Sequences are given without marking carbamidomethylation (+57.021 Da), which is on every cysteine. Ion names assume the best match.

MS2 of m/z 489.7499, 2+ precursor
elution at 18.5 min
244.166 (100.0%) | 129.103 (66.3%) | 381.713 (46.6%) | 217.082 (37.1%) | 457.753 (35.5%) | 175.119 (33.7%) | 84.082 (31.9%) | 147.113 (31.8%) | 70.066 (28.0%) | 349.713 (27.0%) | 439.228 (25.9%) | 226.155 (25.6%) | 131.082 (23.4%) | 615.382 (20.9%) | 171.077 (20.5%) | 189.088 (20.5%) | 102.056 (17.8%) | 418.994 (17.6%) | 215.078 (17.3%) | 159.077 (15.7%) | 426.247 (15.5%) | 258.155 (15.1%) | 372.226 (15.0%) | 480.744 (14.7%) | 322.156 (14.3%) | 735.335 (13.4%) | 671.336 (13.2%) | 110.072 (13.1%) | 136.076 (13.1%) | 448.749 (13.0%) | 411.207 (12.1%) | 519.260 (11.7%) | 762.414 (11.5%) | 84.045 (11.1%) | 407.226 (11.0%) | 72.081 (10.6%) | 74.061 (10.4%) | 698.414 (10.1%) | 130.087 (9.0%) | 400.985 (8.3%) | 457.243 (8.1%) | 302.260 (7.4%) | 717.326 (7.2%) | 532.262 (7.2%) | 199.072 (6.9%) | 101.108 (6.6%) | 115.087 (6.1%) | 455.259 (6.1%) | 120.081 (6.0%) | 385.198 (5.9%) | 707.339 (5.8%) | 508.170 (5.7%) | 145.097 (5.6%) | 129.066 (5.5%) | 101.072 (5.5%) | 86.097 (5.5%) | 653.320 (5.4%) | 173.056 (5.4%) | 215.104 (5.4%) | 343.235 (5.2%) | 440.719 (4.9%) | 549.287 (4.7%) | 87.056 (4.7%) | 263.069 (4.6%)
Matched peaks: {"70.066": "imm. P", "72.081": "imm. V", "74.061": "a1", "84.082": "imm. K-NH3", "101.108": "imm. K", "129.103": "y1-H2O", "130.087": "y1-NH3", "147.113": "y1", "189.088": "a2", "199.072": "b2-H2O", "217.082": "b2", "226.155": "y2-H2O", "244.166": "y2", "343.235": "y3", "349.713": "y7-CH4SO++", "372.226": "internal-GSKV", "381.713": "y7++", "407.226": "y8-CH4SO++", "439.228": "y8++", "457.753": "precursor-CH4SO++", "480.744": "precursor-H2O++", "508.170": "b5", "615.382": "y6", "671.336": "b7-CH4SO", "707.339": "a7", "717.326": "b7-H2O", "735.335": "b7", "762.414": "y7"}
Rank 1: TDM(ox)GSKVPK (confidence 0.99)
Theoretical neutral mass: 977.4852 Da; Matched intensity: 62%; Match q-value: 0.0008; Species: Ectocarpus siliculosus; Neutral mass: 977.485 Da; Cleavage: one end was not made by the enzyme

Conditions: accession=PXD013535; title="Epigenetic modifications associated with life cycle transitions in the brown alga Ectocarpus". In terms of species, the sample is from Ectocarpus siliculosus. Recorded for this sample: strain: Ec32; material: histones from isolated nuclei; extract: acid-extracted histones, SDS-PAGE gel band, protease digest. Protease: trypsin. Run on Q Exactive HF-X, fragmented with HCD.